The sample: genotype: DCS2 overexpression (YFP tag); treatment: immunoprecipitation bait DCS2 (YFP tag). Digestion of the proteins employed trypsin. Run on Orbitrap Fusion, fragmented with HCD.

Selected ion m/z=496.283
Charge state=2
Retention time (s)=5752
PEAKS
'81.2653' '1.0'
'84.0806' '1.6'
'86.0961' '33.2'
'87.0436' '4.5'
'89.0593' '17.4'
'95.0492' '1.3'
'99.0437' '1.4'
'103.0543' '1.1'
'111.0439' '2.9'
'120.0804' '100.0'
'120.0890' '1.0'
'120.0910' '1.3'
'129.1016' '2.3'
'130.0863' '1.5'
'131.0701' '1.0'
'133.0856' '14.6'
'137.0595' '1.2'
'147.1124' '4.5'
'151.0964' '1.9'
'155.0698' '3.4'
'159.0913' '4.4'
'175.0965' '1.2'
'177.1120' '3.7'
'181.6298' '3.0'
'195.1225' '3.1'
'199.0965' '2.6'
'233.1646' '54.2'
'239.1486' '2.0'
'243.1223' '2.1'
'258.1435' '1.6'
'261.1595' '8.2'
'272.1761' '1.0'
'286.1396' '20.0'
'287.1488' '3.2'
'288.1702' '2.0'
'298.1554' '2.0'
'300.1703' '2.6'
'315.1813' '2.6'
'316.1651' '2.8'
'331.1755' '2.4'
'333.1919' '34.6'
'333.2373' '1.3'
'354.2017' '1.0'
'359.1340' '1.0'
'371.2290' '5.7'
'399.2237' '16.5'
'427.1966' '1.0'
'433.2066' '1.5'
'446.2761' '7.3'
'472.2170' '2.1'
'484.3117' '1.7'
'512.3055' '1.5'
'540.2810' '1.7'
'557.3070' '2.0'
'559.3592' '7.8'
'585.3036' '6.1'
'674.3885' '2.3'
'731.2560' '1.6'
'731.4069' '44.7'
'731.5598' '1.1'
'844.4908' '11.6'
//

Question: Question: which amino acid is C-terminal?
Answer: Lysine (K).

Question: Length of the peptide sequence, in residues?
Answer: 8 amino acid residues.

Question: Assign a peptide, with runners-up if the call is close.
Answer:
1) FLGDIIWK (99%)

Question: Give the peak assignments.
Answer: Imm-F 120.0804 | a2+ 233.1646 | y6+ 731.4069 | y2+ 333.1919 | Imm-L/I 86.0961 | internal LGD 286.1396 | internal LGDI 399.2237 | y7+ 844.4908 | b2+ 261.1595 | y4+ 559.3592 | y3+ 446.2761 | y1+ 147.1124 | Imm-W 159.0913 | y2-NH3+ 316.1651 | b3-H2O+ 300.1703 | y2-H2O+ 315.1813 | y5+ 674.3885 | y1-H2O+ 129.1016 | Imm-K-NH3 84.0806 | y1-NH3+ 130.0863 | b4+ 433.2066